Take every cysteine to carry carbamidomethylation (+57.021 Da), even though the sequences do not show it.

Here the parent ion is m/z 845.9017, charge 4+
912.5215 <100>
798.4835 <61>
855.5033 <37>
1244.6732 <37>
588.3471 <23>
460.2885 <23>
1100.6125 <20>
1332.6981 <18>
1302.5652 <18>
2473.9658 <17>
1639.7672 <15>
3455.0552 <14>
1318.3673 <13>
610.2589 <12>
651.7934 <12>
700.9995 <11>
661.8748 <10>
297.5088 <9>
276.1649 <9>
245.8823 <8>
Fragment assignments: 276.1649: y2 +TR, 460.2885: y4 +AL, 588.3471: y5 +Q, 798.4835: y7 +PL, 855.5033: y8 +G, 912.5215: y9 +G, 1100.6125: y11 +ST, 1244.6732: y13 +GS, 610.2589: b5, 1302.5652: b12, 651.7934: b12^2
Proposed sequence: TEHNQSYSQAGVTETEWTSGSSTGGPLQALTR (0.90)
Calculated monoisotopic mass: 3379.5553 Da
Precursor mass error: +6.6 ppm
Intensity explained: 75%
Backbone bonds with an ion: 10 of 31
Measured neutral mass: 3379.578 Da

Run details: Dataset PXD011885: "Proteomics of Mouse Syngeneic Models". Sample from Mus musculus. Lysis in 100 mM sodium carbonate; 20,000 g pellet as membrane fraction solubilised in RIPA; FASP digestion with trypsin/LysC; nano-LC C18 EASY-Spray column on Q Exactive, label-free (LFQ). Conditions of this sample: strain: F9; tumor type: teratocarcinoma; extract: membrane-enriched fraction. The protease here was trypsin. Instrument used: Q Exactive. Fragmentation used: HCD.